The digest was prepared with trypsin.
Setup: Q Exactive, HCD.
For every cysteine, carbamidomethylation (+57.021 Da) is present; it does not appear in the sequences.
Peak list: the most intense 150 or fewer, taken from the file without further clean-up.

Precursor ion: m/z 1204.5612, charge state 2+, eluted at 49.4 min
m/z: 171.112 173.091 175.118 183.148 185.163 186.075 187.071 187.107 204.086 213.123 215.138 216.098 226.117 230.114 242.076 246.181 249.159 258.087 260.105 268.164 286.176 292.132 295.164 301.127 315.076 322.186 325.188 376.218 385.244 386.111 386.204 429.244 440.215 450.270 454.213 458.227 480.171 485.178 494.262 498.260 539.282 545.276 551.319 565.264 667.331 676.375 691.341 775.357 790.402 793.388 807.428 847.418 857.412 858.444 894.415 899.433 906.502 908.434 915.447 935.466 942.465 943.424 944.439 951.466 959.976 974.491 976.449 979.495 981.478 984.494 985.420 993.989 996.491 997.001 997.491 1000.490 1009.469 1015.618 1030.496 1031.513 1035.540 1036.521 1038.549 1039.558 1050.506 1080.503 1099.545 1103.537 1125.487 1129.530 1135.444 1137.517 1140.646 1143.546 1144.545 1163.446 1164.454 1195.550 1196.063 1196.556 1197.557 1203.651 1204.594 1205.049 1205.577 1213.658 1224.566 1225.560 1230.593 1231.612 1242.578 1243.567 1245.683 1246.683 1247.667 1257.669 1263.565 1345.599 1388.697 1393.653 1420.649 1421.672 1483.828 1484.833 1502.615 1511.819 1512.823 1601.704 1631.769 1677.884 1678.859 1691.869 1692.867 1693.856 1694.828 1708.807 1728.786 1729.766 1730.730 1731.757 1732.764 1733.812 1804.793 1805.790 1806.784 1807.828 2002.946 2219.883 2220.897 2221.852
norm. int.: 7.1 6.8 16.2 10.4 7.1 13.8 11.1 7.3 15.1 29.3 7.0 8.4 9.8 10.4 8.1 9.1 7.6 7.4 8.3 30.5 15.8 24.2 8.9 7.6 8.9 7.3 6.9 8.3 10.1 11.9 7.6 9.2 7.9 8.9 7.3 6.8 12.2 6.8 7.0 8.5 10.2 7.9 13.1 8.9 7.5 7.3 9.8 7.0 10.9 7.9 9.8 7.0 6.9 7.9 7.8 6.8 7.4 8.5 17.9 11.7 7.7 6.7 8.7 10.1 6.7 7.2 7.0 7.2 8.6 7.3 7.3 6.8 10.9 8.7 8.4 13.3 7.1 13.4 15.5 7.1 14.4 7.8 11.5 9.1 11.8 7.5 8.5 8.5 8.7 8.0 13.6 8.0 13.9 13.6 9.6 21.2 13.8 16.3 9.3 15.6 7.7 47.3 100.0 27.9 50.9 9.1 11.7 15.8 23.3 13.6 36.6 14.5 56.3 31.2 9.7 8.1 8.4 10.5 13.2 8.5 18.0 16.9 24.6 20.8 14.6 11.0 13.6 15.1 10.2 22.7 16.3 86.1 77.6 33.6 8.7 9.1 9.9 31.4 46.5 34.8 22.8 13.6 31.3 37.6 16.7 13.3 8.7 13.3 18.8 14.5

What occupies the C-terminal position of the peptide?
K (lysine).

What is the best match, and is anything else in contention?
DSGYGIESCGHPIEVQQTGFVK - firm, 99%

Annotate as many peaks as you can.
246.181 (y2); 450.270 (y4); 551.319 (y5); 807.428 (y7); 906.502 (y8); 1035.540 (y9); 1245.683 (y11); 908.434 (y16++); 1103.537 (y20++); 480.171 (b5); 1163.446 (b11); 1502.615 (b14); 1601.704 (b15); 1729.766 (b16); 376.218 (y3-NH3); 790.402 (y7-NH3); 899.433 (y16-H2O++); 984.494 (y18-H2O++); 242.076 (b3-H2O); 1135.444 (a11); 1195.550 (p-H2O++); 1164.454 (b11 M+1); 1246.683 (y11 M+1)

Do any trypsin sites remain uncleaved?
No, none.

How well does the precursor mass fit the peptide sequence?
The calculated m/z equals 1204.5630; accordingly, the error equals -1.5 ppm.

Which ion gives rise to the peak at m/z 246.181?
m/z 246.181 is assigned as y2, that is, the last 2 residues (VK), charge 1+.